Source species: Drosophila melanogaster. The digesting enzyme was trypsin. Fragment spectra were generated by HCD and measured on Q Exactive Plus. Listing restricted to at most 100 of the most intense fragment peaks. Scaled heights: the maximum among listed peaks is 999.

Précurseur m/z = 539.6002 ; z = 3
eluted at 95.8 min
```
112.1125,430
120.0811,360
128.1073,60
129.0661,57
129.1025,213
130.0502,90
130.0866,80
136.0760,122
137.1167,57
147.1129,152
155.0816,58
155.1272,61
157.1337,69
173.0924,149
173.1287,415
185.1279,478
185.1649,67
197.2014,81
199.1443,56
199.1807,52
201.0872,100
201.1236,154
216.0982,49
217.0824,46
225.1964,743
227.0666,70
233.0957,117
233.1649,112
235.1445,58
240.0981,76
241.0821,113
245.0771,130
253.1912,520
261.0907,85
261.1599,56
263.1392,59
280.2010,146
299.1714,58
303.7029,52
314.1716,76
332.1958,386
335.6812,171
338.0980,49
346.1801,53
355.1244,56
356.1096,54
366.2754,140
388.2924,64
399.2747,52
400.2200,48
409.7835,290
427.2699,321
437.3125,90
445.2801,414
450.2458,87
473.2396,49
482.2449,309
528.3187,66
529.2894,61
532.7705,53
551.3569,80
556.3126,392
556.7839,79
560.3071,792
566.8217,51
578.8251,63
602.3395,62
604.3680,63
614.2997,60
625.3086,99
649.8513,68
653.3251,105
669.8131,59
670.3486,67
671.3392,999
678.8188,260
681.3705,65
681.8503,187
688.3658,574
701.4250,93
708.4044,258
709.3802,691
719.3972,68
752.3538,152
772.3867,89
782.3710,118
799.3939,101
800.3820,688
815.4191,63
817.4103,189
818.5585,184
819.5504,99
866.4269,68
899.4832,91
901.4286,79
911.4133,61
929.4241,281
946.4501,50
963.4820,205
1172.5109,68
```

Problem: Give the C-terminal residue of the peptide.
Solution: Arginine (R)

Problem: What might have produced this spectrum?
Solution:
* R[Label:13C(6)15N(4)]LFEDEEQDLFR[Label:13C(6)15N(4)] 99%

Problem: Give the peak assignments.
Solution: 120.0811 is imm(F); 185.1279 is y1; 217.0824 is internal ED-CO; 227.0666 is internal ED-H2O; 233.1649 is internal LF-CO; 245.0771 is internal ED; 261.1599 is internal LF; 280.2010 is b2; 332.1958 is y2; 335.6812 is y5-H2O 2+; 399.2747 is a3; 427.2699 is b3; 445.2801 is y3; 528.3187 is a4; 556.3126 is b4; 560.3071 is y4; 653.3251 is b5-H2O; 670.3486 is y5-H2O; 671.3392 is b5; 688.3658 is y5; 772.3867 is a6; 782.3710 is b6-H2O; 799.3939 is y6-H2O; 800.3820 is b6; 817.4103 is y6; 901.4286 is a7; 911.4133 is b7-H2O; 929.4241 is b7; 946.4501 is y7; 1172.5109 is b9

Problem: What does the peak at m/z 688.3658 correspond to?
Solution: The peak at m/z 688.3658 is y5: the last 5 residues (QDLFR), charge 1+.

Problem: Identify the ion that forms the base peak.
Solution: The ion at m/z 671.3392 is b5, corresponding to the first 5 residues (RLFED), charge 1+.

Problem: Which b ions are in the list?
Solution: b2, b3, b4, b5, b6, b7 and b9.

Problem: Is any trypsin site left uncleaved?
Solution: No missed cleavages.